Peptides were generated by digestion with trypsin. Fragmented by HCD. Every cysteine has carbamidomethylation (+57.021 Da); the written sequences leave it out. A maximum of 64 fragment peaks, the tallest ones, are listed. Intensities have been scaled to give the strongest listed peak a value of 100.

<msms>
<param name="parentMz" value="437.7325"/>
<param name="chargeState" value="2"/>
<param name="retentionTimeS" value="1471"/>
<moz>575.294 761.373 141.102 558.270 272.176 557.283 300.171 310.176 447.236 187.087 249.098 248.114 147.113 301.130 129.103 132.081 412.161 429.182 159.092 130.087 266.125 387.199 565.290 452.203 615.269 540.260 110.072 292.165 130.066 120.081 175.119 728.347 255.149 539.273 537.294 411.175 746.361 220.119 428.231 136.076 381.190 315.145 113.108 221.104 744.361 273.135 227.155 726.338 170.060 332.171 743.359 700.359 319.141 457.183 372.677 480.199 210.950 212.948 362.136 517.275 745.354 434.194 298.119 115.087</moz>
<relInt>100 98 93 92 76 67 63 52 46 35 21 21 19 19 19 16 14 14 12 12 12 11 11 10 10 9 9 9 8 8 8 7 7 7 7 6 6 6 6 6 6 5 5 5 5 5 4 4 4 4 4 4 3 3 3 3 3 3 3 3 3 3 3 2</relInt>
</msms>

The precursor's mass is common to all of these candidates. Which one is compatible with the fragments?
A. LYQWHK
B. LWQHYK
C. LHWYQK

Best fit: B
The number of matched b and y ions is 4 for A, 10 for B and 4 for C.

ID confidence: 0.98
Fragment assignments: 575.294 [y4] | 761.373 [y5] | 558.270 [y4-NH3] | 272.176 [a2] | 557.283 [y4-H2O] | 300.171 [b2] | 310.176 [y2] | 447.236 [y3] | 147.113 [y1] | 301.130 [int HY] | 129.103 [y1-H2O] | 159.092 [immonium W] | 130.087 [y1-NH3] | 266.125 [int QH] | 565.290 [b4] | 452.203 [int WQH] | 615.269 [int WQHY] | 110.072 [immonium H] | 292.165 [y2-H2O] | 728.347 [b5] | 537.294 [a4] | 428.231 [b3] | 136.076 [immonium Y] | 381.190 [y5 2+] | 315.145 [int WQ] | 273.135 [int HY-CO] | 700.359 [a5] | 372.677 [y5-NH3 2+]